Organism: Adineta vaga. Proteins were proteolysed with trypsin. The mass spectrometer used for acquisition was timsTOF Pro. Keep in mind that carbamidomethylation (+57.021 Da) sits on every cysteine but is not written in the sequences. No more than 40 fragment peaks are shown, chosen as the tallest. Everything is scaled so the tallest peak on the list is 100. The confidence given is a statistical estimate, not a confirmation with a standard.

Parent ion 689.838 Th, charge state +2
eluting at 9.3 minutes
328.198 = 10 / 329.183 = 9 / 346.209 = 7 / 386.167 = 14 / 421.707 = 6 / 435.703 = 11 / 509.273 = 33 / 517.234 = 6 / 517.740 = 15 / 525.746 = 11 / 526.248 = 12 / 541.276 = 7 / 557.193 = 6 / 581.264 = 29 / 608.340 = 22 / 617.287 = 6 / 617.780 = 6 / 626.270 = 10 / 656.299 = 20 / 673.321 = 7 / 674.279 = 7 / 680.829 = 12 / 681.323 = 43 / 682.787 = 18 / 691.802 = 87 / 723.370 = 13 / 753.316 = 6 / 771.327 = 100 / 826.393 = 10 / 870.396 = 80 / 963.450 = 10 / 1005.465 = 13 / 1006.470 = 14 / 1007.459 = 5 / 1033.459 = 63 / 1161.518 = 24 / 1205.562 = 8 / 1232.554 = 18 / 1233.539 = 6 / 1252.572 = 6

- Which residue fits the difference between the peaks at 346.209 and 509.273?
  Gap: 163.064 | Match: tyrosine (Y) | Residue mass: 163.063

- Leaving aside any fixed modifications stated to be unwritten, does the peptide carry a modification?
  No, none.

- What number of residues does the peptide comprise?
  It contains 12 residues.

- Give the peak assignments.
  346.209 = y3, 509.273 = y4, 608.340 = y5, 723.370 = y6, 541.276 = b5, 656.299 = b6, 771.327 = b7, 386.167 = b7²⁺, 870.396 = b8, 435.703 = b8²⁺, 1033.459 = b9, 517.234 = b9²⁺, 1161.518 = b10, 581.264 = b10²⁺, 1232.554 = b11, 328.198 = y3-H2O, 329.183 = y3-NH3, 753.316 = b7-H2O, 1005.465 = a9, 680.829 = parent-H2O²⁺, 681.323 = parent-NH3²⁺, 1006.470 = a9+i

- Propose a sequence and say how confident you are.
  PATRDDDVYQAK (confidence 99%)